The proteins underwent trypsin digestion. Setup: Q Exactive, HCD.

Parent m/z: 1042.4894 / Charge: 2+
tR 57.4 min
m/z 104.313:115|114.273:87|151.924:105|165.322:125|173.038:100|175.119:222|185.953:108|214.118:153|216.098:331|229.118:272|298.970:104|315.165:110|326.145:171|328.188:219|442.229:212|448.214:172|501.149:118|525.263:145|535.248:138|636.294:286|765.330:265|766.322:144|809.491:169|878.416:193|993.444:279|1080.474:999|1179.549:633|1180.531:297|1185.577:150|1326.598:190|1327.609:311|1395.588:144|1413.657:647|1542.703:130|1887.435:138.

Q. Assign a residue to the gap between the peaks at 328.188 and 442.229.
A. The gap comes to 114.041. The residue that fits is asparagine (N), residue mass 114.043.

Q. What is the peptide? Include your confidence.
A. LDVNTQSFVSDIETSSGER [99%]

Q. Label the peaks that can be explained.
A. 175.12 -> y1; 448.21 -> y4; 535.25 -> y5; 636.29 -> y6; 765.33 -> y7; 878.42 -> y8; 993.44 -> y9; 1080.47 -> y10; 1179.55 -> y11; 1326.60 -> y12; 1413.66 -> y13; 229.12 -> b2; 328.19 -> b3; 442.23 -> b4; 525.26 -> b5-H2O; 214.12 -> int. VN; 216.10 -> int. NT; 315.17 -> int. VNT